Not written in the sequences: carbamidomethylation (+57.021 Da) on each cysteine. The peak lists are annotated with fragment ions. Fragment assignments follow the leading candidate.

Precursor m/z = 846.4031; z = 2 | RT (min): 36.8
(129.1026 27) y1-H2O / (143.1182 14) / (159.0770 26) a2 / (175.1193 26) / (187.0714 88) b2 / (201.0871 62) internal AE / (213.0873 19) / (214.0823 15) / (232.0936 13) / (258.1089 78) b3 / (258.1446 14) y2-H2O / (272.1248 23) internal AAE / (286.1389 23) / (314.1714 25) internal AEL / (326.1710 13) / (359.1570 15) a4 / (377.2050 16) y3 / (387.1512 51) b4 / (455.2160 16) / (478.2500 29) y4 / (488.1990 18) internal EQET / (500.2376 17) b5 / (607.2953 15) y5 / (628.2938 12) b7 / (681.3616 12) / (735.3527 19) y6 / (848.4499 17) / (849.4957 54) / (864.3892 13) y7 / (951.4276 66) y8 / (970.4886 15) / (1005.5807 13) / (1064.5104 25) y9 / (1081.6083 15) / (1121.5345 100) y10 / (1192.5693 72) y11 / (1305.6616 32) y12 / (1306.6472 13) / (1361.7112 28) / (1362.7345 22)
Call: DAAELAGLSEQETTEK
Match confidence: 99%
Next best: none
Modified residues: none
Chemical formula: C69H114N18O31
Precursor error: +1.1 ppm
Bond coverage: 12 of 15
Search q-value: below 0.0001
Source protein: Glutamate synthase large subunit (gltB, A0ABY6I6H1)
Species: Streptomyces peucetius
Measured neutral mass: 1690.792 Da
Order taken from the database: D1-A2, T14-K16

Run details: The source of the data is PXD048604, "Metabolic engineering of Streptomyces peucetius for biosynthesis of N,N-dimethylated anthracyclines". The sample material stems from Streptomyces peucetius subsp. caesius. Protein digestion was performed with trypsin. Which instrument and fragmentation? Q Exactive HF and HCD.